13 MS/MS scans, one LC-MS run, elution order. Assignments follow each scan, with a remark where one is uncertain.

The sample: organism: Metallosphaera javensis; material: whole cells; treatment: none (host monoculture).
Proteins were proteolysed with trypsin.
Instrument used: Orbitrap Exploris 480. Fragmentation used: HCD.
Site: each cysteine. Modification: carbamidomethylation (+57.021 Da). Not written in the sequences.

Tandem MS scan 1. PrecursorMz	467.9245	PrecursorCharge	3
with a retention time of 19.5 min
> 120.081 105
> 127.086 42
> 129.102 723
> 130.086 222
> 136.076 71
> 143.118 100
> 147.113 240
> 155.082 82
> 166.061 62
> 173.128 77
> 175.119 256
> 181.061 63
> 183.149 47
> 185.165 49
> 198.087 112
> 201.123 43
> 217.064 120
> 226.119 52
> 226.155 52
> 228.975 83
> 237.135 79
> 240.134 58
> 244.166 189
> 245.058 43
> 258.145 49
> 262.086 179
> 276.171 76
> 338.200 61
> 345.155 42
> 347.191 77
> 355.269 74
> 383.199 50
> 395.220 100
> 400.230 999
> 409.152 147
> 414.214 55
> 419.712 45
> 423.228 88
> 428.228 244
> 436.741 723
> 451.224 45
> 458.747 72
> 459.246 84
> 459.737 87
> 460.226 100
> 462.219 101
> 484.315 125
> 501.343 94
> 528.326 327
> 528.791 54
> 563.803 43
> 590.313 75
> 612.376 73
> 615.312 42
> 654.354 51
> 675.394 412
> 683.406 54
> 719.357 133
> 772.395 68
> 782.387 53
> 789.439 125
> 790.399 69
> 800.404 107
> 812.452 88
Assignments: y1-H2O 129.10, y1 147.11, y1-NH3 130.09, y6 719.36, b4 484.32, y4 462.22, b7 812.45, y8 2+ 459.74, y3 347.19, y5 590.31, b3 355.27, b5 612.38, y7 790.40, y7-H2O 772.40, b6 683.41, y2-H2O 258.15, y8-NH3 2+ 451.22, b10 2+ 563.80
Assignment: K[Methyl]VLEQAEKDAEK
Estimated confidence: fairly high, 85%
Lower-ranked matches: something unlisted (very low, 15%)
Monoisotopic mass: 1400.7511 Da; Order not shown by the fragments: K1-L3

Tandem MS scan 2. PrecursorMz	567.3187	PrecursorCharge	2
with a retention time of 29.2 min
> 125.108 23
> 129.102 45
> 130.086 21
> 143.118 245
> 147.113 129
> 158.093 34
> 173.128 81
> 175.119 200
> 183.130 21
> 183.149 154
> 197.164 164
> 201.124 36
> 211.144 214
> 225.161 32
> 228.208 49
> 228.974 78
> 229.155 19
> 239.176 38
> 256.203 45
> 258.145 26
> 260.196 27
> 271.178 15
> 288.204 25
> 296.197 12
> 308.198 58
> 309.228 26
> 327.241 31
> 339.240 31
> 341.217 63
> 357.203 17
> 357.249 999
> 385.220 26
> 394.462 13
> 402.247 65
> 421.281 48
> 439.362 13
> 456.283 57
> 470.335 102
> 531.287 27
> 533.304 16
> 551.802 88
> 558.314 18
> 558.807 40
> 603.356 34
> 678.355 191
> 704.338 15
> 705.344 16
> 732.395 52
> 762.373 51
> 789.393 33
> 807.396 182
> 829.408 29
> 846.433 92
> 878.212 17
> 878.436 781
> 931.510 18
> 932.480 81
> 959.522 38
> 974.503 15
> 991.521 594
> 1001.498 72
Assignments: y7 878.44, y8 991.52, y1 175.12, y5 678.36, y6 807.40, b7 846.43, y3 402.25, b4 456.28, b6 732.40, a2 228.21, b2 256.20, p-NH3 2+ 558.81, b8 959.52, b2-NH3 239.18, b5 603.36, y1-NH3 158.09, y6-H2O 789.39, b3 327.24, b7-NH3 829.41, y4 531.29, y3-NH3 385.22, b3-H2O 309.23, y2 288.20, p-H2O 2+ 558.31, y2-NH3 271.18, y8-NH3 974.50
Assignment: K[Methyl]LAEFENIR
Estimated confidence: fairly high, 90%
Monoisotopic mass: 1132.6241 Da; Order not shown by the fragments: none

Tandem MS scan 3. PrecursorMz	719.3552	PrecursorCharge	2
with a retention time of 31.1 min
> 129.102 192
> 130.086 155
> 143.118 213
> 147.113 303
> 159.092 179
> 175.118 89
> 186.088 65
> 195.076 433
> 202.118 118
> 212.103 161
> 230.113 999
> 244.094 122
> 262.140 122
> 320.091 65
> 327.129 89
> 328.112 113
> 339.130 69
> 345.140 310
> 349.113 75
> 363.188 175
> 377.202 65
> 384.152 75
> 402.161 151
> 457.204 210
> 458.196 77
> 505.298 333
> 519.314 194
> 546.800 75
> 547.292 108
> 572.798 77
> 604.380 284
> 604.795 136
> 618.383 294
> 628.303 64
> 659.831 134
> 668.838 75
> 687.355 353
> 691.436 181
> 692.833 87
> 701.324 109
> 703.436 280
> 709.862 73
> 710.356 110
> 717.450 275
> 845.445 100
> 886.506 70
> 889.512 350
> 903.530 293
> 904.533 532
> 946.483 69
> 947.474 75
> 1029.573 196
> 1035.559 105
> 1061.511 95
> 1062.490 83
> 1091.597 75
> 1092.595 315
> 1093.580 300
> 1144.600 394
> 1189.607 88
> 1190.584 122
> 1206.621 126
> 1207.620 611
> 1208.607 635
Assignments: b2 230.11, y10 1208.61, y10-CH4SO 1144.60, p-CH4SO 2+ 687.36, y7 889.51, y4 505.30, b3 345.14, y1 147.11, y9 1093.58, y6 703.44, y9-CH4SO 1029.57, y1-H2O 129.10, W immonium 159.09, y3 363.19, b2-H2O 212.10, y1-NH3 130.09, b4 402.16, y10 2+ 604.80, y11-H2O 2+ 659.83, y2 262.14, internal-QD 244.09, y10-H2O 1190.58, a2 202.12, b3-NH3 328.11, p-H2O 2+ 710.36, y9 2+ 547.29, b3-H2O 327.13, b4-H2O 384.15, y11 2+ 668.84, internal-DGM[Oxidation] 320.09
Assignment: TQDGM[Oxidation]WVVK[Methyl]TDK
Estimated confidence: medium, 80%
Lower-ranked matches: something unlisted (very low, 20%)

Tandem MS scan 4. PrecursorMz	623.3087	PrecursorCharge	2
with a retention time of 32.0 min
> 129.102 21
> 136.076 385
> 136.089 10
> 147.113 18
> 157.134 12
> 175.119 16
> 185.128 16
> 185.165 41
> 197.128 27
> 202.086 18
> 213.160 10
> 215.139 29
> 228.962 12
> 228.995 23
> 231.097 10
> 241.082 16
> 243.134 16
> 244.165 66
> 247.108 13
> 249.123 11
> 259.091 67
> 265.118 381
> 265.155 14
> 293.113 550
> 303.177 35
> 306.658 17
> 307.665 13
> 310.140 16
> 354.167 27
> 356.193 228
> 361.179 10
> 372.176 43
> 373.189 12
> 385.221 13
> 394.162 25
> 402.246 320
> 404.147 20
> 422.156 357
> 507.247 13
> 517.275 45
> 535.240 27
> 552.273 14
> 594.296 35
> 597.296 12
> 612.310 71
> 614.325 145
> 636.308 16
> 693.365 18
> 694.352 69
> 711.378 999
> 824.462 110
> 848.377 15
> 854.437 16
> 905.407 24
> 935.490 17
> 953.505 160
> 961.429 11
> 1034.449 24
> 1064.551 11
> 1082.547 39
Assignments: -
Assignment: no peptide assigned

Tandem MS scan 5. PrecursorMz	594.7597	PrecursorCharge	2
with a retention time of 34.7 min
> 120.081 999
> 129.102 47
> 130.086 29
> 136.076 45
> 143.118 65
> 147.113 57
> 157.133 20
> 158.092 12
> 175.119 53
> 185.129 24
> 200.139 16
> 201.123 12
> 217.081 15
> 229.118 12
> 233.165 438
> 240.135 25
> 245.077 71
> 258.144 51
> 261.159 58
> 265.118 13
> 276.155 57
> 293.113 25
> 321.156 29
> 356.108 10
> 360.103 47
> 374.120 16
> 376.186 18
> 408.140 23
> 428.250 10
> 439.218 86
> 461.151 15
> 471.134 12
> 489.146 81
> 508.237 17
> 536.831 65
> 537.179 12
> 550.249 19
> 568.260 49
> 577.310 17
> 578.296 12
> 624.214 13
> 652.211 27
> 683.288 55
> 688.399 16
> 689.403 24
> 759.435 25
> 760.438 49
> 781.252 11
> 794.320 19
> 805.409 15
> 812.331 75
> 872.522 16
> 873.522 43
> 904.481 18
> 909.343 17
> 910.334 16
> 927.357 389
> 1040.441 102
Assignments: F immonium 120.08, a2 233.17, y7 927.36, y8 1040.44, y3 439.22, internal-DEDE 489.15, y6 812.33, internal-DE 245.08, b2 261.16, y2 276.16, y1 147.11, y5 683.29, y2-H2O 258.14, y4 568.26, y1-H2O 129.10, internal-DED 360.10, Y immonium 136.08, y1-NH3 130.09, internal-EY 293.11, internal-DEY 408.14, y4-H2O 550.25, y6-H2O 794.32, b3 376.19, y7-H2O 909.34, y7-NH3 910.33, internal-EDE 374.12, internal-DE-CO 217.08, internal-EY-CO 265.12, internal-LD 229.12, internal-EDEY 537.18, internal-LD-CO 201.12, internal-EDE-H2O 356.11
Assignment: FLDEDEYEK selected as M+1
Estimated confidence: high, 99%
Monoisotopic mass: 1186.5030 Da; Order not shown by the fragments: none

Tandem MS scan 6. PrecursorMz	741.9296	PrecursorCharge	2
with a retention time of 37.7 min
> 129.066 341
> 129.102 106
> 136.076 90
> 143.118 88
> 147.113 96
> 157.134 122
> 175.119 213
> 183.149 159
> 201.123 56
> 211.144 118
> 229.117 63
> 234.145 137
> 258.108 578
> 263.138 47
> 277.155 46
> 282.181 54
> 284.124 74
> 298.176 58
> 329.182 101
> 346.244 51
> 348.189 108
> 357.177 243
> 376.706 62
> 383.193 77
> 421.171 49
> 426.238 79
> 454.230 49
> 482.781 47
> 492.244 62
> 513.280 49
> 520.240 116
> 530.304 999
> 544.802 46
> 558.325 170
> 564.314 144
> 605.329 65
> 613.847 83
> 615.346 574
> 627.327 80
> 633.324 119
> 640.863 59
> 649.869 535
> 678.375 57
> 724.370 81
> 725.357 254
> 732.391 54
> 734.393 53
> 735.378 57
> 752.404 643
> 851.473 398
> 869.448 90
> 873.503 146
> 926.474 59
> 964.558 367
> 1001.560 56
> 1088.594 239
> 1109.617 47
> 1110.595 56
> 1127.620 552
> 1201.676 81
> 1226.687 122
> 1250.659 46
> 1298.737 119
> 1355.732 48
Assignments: y12 2+ 649.87, y10 1088.59, y8 873.50, a2 157.13, y12 1298.74, y1-H2O 129.10, y1 147.11, y11 1201.68, y12-H2O 2+ 640.86, y9 1001.56, b3 282.18, y3 346.24, y10 2+ 544.80
Assignment: ALPLSQGVEEIK[Methyl]GK
Estimated confidence: medium, 80%
Lower-ranked matches: something unlisted (very low, 20%)

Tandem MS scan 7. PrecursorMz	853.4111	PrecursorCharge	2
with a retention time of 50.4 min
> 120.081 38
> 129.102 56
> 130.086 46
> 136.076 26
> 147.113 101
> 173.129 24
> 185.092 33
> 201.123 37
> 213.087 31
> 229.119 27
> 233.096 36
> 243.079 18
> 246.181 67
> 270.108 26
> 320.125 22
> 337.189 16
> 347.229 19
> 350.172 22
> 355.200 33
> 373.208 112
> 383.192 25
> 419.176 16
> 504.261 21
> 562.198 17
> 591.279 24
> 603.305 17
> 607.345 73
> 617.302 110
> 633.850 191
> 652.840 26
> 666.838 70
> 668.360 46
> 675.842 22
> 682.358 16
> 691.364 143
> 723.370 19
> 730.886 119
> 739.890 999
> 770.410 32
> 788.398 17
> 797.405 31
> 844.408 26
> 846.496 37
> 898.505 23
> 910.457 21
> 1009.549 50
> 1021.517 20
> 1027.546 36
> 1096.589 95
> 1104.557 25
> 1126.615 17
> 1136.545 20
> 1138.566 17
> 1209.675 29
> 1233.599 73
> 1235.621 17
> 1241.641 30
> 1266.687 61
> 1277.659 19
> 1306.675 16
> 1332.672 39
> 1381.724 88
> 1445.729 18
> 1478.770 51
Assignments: y1 147.11, y5 607.35, y1-H2O 129.10, y1-NH3 130.09, F immonium 120.08, a2 233.10, y8 1027.55, y6 770.41, y10 1241.64, p-H2O 2+ 844.41, Y immonium 136.08, y7 898.51, y3 347.23, y12 2+ 723.37, b2-H2O 243.08, y12 1445.73, b5-H2O 562.20, y9 1126.62
Assignment: EMGFN[Deamidated]VEKYPYSIK
Estimated confidence: high, 99%
Monoisotopic mass: 1704.8069 Da; Order not shown by the fragments: E1-M2, G3-F4, P10-Y11, S12-I13

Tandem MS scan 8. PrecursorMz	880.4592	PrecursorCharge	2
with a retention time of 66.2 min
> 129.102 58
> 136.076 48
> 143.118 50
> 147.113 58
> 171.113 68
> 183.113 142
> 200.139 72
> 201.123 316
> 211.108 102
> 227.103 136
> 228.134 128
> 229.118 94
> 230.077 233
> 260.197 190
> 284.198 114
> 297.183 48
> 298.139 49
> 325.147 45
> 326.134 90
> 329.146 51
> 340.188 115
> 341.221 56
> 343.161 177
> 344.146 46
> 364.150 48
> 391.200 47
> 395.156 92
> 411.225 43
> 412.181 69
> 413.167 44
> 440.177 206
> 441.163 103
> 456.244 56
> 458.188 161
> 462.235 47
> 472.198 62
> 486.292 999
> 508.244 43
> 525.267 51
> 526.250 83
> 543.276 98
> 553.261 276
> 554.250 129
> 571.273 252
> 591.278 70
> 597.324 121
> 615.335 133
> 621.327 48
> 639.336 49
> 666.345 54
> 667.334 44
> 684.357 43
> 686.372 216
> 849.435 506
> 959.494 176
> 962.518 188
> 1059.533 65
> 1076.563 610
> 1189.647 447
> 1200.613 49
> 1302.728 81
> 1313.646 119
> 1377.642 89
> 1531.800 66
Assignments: y4 486.29, y9 1076.56, y7 849.44, y10 1189.65, a2 201.12, b5-H2O 553.26, b5 571.27, internal-N[Deamidated]N 230.08, y6 686.37, b4-H2O 440.18, y2 260.20, y8 962.52, internal-N[Deamidated]NL 343.16, b4 458.19, internal-EP 227.10, y5 615.34, b5-NH3 554.25, internal-NL 228.13, y5-H2O 597.32, internal-PEL 340.19, b4-NH3 441.16, b2-H2O 211.11, a5 543.28, b2 229.12, b3-H2O 326.13, y11 1302.73, internal-NL-CO 200.14, y13 1531.80, y9-NH3 1059.53, y1 147.11, y1-H2O 129.10, internal-NLI 341.22, internal-N[Deamidated]NLI 456.24, b6-H2O 666.35, internal-VN[Deamidated]N 329.15, internal-AEP 298.14, internal-YAE 364.15, Y immonium 136.08, internal-NIYA 462.24, internal-NIY 391.20, b3 344.15, b6-NH3 667.33, b6 684.36
Assignment: EVN[Deamidated]NLINIYAEPELK
Estimated confidence: low, 60%
Lower-ranked matches: EVNN[Deamidated]LINIYAEPELK (low, 40%)
The fragments leave the site open.

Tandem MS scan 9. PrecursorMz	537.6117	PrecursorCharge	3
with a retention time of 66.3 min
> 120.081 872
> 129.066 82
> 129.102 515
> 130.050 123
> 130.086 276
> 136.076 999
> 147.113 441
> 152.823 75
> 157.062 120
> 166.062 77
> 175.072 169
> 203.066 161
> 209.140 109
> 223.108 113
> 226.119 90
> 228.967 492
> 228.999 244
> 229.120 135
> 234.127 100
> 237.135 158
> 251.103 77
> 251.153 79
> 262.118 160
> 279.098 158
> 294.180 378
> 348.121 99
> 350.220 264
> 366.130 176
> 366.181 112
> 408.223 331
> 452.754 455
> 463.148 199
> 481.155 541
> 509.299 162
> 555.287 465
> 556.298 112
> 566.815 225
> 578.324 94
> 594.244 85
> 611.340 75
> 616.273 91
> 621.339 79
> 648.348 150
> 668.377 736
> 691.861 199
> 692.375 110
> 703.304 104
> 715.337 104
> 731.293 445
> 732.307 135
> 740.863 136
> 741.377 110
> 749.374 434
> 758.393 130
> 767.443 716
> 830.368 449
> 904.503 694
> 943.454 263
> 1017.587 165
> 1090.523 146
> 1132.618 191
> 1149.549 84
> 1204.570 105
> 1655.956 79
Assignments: Y immonium 136.08, F immonium 120.08, y5 668.38, y6 767.44, y7 904.50, internal-N[Deamidated]SYD 481.16, y1-H2O 129.10, y4 555.29, y7 2+ 452.75, y1 147.11, y12 2+ 749.37, y2 294.18, y3 408.22, y1-NH3 130.09, internal-IHV 350.22, b8 943.45, y9 2+ 566.82, y11 2+ 691.86, y9 1132.62, internal-N[Deamidated]SY 366.13, internal-N[Deamidated]S-CO 175.07, y8 1017.59, y8 2+ 509.30, internal-N[Deamidated]S 203.07, internal-FN 262.12, internal-YD 279.10, internal-HV 237.14, y10 2+ 648.35, y12-NH3 2+ 740.86, b2 229.12, internal-SY-CO 223.11, internal-DIH 366.18, internal-HV-CO 209.14, internal-N[Deamidated]SY-H2O 348.12, b5 594.24, internal-IH 251.15, internal-SY 251.10
Assignment: IN[Deamidated]SYDIHVIFNFK
Estimated confidence: high, 99%
Monoisotopic mass: 1609.8140 Da; Order not shown by the fragments: none

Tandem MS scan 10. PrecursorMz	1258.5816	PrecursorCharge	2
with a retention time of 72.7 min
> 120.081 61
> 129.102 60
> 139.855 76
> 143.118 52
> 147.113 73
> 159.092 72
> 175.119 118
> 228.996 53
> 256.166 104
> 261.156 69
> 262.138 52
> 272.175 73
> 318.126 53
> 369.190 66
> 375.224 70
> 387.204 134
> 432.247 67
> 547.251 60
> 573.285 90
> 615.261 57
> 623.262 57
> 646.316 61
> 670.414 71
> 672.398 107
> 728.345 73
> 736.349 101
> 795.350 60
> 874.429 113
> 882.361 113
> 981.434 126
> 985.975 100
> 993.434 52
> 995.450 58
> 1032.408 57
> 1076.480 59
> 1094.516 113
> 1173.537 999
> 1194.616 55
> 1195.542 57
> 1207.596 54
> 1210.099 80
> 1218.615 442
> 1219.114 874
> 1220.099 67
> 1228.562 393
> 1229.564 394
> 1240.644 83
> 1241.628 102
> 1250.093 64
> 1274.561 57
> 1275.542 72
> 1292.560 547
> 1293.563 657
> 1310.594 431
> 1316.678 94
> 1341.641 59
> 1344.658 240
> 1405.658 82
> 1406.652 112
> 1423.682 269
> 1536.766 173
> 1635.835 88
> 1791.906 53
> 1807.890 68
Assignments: y12 iso1 1293.56, y12 1292.56, y12-CH4SO iso1 1229.56, y12-CH4SO 1228.56, b4 387.20, y13 iso1 1406.65, b3 256.17, b6 736.35, b5 573.29, y13 1405.66, y1 147.11, W immonium 159.09, y12-NH3 1275.54, y3 261.16, y7 795.35, y1-H2O 129.10, y13-CH4SO 1341.64, y12-H2O 1274.56, b9-H2O 993.43
Assignment: AAIMWYMGSVIPPTSDCM[Oxidation]NIGGK selected as M+1
Estimated confidence: fairly high, 90%
Monoisotopic mass: 2514.1415 Da; Order not shown by the fragments: A1-I3, M7-V10, P12-D16, C17-I20

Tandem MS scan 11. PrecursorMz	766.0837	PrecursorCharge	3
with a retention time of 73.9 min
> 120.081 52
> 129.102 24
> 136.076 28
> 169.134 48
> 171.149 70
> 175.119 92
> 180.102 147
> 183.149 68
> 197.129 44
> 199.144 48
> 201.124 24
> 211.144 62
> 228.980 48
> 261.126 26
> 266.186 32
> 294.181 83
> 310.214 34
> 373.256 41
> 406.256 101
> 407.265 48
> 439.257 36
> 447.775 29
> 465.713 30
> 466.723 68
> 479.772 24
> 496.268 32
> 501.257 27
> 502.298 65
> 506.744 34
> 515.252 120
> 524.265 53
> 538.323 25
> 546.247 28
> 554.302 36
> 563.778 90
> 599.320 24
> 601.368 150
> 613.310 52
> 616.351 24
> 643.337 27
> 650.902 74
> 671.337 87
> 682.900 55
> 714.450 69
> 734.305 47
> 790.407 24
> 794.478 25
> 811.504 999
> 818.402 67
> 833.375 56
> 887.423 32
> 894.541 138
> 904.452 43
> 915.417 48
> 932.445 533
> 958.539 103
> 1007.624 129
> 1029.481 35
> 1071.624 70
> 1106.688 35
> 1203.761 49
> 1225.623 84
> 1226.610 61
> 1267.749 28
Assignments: b8 932.45, b9 2+ 515.25, y1 175.12, b10 2+ 563.78, b6 671.34, b11 1225.62, internal-PPV 294.18, a2 171.15, b8 2+ 466.72, b7 818.40, b5 524.27, F immonium 120.08, b11 2+ 613.31, b2 199.14, b8-NH3 915.42, internal-PPVL 407.27, a8 904.45, internal-PLVE 439.26, internal-PVL 310.21, b9-NH3 2+ 506.74, a5 496.27, internal-HFFN 546.25, a6 643.34, a7 790.41
Assignment: VVGMHFFNPPVLMPLVEIVR selected as M+2
Estimated confidence: medium, 75%
Lower-ranked matches: something unlisted (very low, 25%)

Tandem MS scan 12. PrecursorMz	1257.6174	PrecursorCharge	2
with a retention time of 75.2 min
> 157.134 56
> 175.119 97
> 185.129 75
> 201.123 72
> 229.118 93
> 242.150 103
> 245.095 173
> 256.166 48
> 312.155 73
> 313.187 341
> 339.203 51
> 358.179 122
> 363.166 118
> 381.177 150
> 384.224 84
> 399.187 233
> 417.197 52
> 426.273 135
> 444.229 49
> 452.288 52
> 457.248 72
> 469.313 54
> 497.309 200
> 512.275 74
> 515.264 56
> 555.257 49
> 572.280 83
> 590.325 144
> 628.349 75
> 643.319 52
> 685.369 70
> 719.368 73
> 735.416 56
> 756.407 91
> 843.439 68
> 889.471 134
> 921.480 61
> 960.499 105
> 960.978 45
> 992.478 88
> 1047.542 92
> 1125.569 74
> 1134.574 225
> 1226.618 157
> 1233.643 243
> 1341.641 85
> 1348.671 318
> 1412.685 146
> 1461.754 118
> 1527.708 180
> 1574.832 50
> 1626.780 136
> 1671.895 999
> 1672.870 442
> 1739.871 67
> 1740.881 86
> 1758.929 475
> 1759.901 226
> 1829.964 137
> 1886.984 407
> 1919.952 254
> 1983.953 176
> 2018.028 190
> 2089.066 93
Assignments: y18-CH4SO 1919.95, b4-H2O 399.19, y14 1527.71, y18 1983.95, y11 1226.62, y13 1412.69, y15 1626.78, internal-IPM[Oxidation] 358.18, internal-TGFG 363.17, y1 175.12, b2 229.12, y18 2+ 992.48, y16 iso1 1740.88, y12 1341.64, internal-PM[Oxidation]IVD 572.28, b5-H2O 512.28, y10 1125.57, b3-H2O 312.16, a2 201.12, internal-PM[Oxidation]IV 457.25, y16 1739.87, y8 921.48, y6 735.42, b4 417.20
Assignment: EVTSIPM[Oxidation]IVDADTGFGEAINVYR selected as M+1
Estimated confidence: fairly high, 95%
Lower-ranked matches: EVTSIP[Oxidation]MIVDADTGFGEAINVYR selected as M+1 (very low, 5%)
The fragments leave the site open.
Monoisotopic mass: 2512.2156 Da; Order not shown by the fragments: E1-V2, T3-S4, P6-M7, G14-F15, G16-E17, A18-Y22

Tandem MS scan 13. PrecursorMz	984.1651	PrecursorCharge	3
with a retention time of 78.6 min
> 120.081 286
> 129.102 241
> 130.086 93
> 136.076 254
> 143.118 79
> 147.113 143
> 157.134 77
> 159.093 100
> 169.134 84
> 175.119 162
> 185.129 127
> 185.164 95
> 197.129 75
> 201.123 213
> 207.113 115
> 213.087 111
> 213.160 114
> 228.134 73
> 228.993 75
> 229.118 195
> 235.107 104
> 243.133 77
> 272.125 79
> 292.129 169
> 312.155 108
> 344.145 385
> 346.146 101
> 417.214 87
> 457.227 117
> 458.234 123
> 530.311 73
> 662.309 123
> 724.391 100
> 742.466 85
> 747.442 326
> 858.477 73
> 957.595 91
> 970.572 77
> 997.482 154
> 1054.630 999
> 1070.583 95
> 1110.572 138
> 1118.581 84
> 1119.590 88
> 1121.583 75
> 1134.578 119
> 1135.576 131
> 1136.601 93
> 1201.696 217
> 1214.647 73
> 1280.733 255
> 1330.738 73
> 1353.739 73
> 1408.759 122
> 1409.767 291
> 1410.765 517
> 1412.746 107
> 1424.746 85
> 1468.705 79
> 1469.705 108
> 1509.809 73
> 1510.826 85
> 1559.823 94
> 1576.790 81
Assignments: F immonium 120.08, Y immonium 136.08, y1 175.12, y20 2+ 1135.58, y5 662.31, y9 1134.58, W immonium 159.09, y9-CH4SO 1070.58, b11 1121.58
Assignment: LQHGFPALGEALEAFSFPYLVPGWM[Oxidation]R selected as M+1
Estimated confidence: very low, 20%
Lower-ranked matches: LQHGFPALGEALEAFSFPYLVP[Oxidation]GWMR selected as M+1 (very low, 20%); LQHGFPALGEALEAFSFPYLVPGW[Oxidation]MR selected as M+1 (very low, 10%); EAVGDNVDILIEHHGRFNANSAIM[Oxidation]IAK (very low, 10%); something unlisted (low, 40%)